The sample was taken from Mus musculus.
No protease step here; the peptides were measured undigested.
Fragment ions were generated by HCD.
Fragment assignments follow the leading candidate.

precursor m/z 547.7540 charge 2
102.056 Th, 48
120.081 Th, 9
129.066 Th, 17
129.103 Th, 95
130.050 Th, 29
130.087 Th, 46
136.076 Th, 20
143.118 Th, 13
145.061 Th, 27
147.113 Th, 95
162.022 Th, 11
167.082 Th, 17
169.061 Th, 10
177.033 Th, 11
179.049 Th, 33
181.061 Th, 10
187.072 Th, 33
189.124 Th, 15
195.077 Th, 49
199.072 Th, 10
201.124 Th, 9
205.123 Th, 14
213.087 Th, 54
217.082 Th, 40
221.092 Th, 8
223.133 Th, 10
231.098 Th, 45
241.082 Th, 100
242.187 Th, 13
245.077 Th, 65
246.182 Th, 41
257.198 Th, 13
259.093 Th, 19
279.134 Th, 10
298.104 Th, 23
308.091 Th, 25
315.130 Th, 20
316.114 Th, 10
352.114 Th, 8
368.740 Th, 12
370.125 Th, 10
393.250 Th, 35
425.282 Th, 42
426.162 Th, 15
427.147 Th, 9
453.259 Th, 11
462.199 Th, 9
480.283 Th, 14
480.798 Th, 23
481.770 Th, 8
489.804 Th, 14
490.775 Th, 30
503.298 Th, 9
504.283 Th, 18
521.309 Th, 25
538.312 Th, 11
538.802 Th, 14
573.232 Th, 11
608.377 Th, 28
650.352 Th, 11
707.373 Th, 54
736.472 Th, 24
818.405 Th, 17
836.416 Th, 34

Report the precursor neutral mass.
A neutral mass of 1093.493 Da follows from (m/z − 1.00728) × 2.

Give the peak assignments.
147.113 y1 +K | 246.182 y2 +V | 393.250 y3 +F | 521.309 y4 +Q | 650.352 y5 +E | 707.373 y6 +G | 836.416 y7 +E | 259.093 b2 +EE | 129.103 y1-H2O | 130.087 y1-NH3 | 503.298 y4-H2O | 504.283 y4-NH3 | 818.405 y7-H2O | 241.082 b2-H2O | 370.125 b3-H2O | 427.147 b4-H2O | 102.056 a1 | 231.098 a2 | 298.104 internal EEG-H2O | 315.130 internal GEQ | 316.114 internal EEG | 462.199 internal GEQF | 120.081 F immonium

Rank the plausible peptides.
EEEGEQFVK, secure

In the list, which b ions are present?
b2.

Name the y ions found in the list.
y1, y2, y3, y4, y5, y6 and y7.